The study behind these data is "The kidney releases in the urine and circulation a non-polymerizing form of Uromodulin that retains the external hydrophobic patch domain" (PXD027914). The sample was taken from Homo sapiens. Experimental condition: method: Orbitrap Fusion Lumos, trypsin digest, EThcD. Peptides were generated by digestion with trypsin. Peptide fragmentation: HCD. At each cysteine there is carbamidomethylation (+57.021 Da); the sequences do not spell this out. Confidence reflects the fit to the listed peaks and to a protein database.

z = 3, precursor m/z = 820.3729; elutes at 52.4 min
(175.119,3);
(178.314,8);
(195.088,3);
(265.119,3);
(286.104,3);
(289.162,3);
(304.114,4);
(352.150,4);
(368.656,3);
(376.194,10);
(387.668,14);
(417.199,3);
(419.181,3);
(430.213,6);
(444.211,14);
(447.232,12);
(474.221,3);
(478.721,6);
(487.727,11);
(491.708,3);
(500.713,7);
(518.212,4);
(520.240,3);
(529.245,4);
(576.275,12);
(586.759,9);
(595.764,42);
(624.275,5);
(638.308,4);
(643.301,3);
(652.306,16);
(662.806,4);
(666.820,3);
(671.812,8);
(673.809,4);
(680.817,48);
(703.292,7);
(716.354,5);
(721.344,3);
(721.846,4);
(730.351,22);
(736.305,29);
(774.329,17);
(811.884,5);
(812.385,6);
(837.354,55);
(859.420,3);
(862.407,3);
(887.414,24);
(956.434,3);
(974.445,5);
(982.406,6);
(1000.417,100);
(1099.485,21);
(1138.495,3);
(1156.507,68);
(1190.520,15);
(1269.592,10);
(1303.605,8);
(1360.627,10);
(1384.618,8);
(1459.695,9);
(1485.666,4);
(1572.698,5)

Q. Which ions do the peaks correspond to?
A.
mz,ion
175.119,y1
289.162,y2
376.194,y3
447.232,y4
576.275,y5
736.305,y6
368.656,y6^2+
837.354,y7
419.181,y7^2+
1000.417,y8
500.713,y8^2+
1099.485,y9
1156.507,y10
1269.592,y11
1384.618,y12
1485.666,y13
1572.698,y14
195.088,b2
518.212,b5
703.292,b7
352.150,b7^2+
774.329,b8
387.668,b8^2+
887.414,b9
444.211,b9^2+
974.445,b10
487.727,b10^2+
1190.520,b12
595.764,b12^2+
1303.605,b13
652.306,b13^2+
1360.627,b14
680.817,b14^2+
1459.695,b15
730.351,b15^2+
811.884,b16^2+
862.407,b17^2+
982.406,y8-H2O
491.708,y8-H2O^2+
1138.495,y10-H2O
956.434,b10-H2O
478.721,b10-H2O^2+
529.245,b11-H2O^2+
586.759,b12-H2O^2+
643.301,b13-H2O^2+
671.812,b14-H2O^2+
721.344,b15-H2O^2+
859.420,a9
265.119,YT internal
286.104,STD-H2O internal
304.114,STD internal
417.199,LSTD internal
721.846,b15-H2O^2+ M+1
812.385,b16^2+ M+1

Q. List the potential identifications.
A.
* GHAHDGQALSTDLGVYTCEASNR, probability 99%

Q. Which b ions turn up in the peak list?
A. b2, b5, b7, b8, b9, b10, b12, b13, b14, b15, b16 and b17.